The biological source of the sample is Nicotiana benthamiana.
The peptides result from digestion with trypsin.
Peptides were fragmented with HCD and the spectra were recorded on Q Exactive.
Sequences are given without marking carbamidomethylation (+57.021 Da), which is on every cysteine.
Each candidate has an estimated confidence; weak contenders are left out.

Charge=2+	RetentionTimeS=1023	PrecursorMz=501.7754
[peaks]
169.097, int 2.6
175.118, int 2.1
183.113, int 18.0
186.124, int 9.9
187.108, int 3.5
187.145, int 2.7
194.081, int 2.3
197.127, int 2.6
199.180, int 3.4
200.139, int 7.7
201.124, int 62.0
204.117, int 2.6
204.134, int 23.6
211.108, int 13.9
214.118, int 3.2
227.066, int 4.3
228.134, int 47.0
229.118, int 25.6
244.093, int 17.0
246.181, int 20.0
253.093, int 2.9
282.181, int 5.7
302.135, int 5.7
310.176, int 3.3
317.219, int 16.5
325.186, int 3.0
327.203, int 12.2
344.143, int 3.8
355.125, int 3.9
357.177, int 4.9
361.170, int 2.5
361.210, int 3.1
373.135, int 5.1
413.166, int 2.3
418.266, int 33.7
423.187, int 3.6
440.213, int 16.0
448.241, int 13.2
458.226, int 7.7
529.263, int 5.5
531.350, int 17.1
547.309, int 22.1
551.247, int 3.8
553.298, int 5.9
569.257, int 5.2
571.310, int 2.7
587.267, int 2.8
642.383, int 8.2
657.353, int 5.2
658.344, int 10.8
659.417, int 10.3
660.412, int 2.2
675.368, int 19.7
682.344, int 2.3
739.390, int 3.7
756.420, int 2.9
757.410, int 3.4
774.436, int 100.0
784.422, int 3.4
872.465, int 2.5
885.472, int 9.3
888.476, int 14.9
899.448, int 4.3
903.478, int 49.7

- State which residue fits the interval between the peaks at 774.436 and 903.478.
  It works out to 129.042, which fits glutamate (E) (residue mass 129.043).

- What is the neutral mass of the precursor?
  Multiplying (m/z − 1.00728) by 2 gives a neutral mass of 1001.536 Da.

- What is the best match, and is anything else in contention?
  1. VEDQITLGK	0.99

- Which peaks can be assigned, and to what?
  774.436 = y7; 201.124 = a2; 903.478 = y8; 418.266 = y4; 229.118 = b2; 204.134 = y2; 531.350 = y5; 244.093 = int(DQ); 317.219 = y3; 211.108 = b2-H2O; 186.124 = y2-H2O; 885.472 = y8-H2O; 642.383 = y6-NH3; 458.226 = int(DQIT); 373.135 = int(EDQ); 357.177 = int(DQI); 355.125 = int(EDQ-H2O); 344.143 = b3; 187.108 = y2-NH3; 757.410 = y7-NH3; 756.420 = y7-H2O
Further peaks fit a co-eluting peptide: LNVQVSDVK, charge 2, m/z 501.29; its peaks: 228.134 = b2; 246.181 = y2; 327.203 = b3; 361.210 = y3; 448.241 = y4; 547.309 = y5; 675.368 = y6; 888.476 = y8